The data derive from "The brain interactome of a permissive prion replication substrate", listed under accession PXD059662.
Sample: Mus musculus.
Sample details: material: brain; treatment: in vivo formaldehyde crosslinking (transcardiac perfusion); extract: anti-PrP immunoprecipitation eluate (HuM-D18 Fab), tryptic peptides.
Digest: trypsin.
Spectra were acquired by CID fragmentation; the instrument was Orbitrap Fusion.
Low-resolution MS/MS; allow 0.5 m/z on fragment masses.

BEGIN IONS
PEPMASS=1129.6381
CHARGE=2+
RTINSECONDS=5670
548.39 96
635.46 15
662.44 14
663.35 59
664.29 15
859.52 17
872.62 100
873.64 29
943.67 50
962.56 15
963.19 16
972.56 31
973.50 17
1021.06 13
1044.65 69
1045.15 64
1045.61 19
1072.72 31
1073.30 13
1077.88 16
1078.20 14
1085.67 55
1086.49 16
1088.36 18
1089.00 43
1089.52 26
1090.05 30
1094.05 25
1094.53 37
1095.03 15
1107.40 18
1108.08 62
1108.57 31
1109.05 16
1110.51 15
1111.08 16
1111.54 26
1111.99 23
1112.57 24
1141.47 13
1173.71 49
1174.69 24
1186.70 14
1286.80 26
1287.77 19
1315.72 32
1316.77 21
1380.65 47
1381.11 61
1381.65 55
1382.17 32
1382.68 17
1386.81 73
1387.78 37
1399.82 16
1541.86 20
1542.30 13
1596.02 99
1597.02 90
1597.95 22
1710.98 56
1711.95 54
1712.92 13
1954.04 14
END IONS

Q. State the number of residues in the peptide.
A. It contains 18 residues.

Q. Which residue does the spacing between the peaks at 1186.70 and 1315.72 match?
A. They sit 129.02 apart, and that matches glutamate (E) (residue mass 129.04).

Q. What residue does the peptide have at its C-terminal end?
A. The residue is lysine (K).

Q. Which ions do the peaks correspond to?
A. 548.39 y2, 662.44 y3, 872.62 y5, 943.67 y6, 1072.72 y7, 1173.71 y8, 1286.80 y9, 1399.82 y10, 1596.02 y12, 1044.65 y16++, 663.35 b6, 859.52 b8, 972.56 b9, 1085.67 b10, 1186.70 b11, 1315.72 b12, 1386.81 b13, 1710.98 b16, 664.29 b6 iso1, 873.64 y5 iso1, 973.50 b9 iso1, 1086.49 b10 iso1, 1174.69 y8 iso1, 1287.77 y9 iso1, 1316.77 b12 iso1, 1387.78 b13 iso1, 1711.95 b16 iso1

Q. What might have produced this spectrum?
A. VAPEEHPVLLTEAPLNPK[iTRAQ8plex]
Confidence in the match: confident, 99%